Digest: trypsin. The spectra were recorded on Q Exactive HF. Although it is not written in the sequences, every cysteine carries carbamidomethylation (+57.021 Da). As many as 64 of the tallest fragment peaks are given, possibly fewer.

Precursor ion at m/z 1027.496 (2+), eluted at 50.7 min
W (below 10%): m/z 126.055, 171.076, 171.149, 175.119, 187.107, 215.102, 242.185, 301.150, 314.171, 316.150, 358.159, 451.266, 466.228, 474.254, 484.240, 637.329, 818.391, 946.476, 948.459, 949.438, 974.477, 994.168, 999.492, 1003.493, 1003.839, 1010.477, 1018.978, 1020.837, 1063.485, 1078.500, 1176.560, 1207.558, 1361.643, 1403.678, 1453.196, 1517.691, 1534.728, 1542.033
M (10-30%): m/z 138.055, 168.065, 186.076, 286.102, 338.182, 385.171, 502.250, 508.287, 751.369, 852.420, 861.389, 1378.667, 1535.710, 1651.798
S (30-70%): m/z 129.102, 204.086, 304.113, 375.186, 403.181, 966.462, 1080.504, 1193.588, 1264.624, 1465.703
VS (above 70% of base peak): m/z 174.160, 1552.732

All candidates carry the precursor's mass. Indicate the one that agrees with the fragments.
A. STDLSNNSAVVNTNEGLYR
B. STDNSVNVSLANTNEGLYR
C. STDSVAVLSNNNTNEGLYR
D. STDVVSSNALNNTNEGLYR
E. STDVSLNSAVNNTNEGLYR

D, that is, STDVVSSNALNNTNEGLYR. The b and y ion matches total 9 for A, 9 for B, 11 for C, 20 for D and 13 for E.

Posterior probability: 99%
Annotation: y1 = 175.119; y2 = 338.182; y3 = 451.266; y4 = 508.287; y5 = 637.329; y6 = 751.369; y7 = 852.420; y8 = 966.462; y9 = 1080.504; y10 = 1193.588; y11 = 1264.624; y12 = 1378.667; y13 = 1465.703; y14 = 1552.732; y15 = 1651.798; b3 = 304.113; b4 = 403.181; b5 = 502.250; b9 = 861.389; b10 = 974.477; y8-H2O = 948.459; y8-NH3 = 949.438; y9-NH3 = 1063.485; y10-NH3 = 1176.560; y12-NH3 = 1361.643; y14-H2O = 1534.728; y14-NH3 = 1535.710; b2-H2O = 171.076; b3-H2O = 286.102; b4-H2O = 385.171; b5-H2O = 484.240; a4 = 375.186; a5 = 474.254; a10 = 946.476; parent-NH3(2+) = 1018.978; int VS = 187.107; int DV = 215.102; int DVV = 314.171; int TDV = 316.150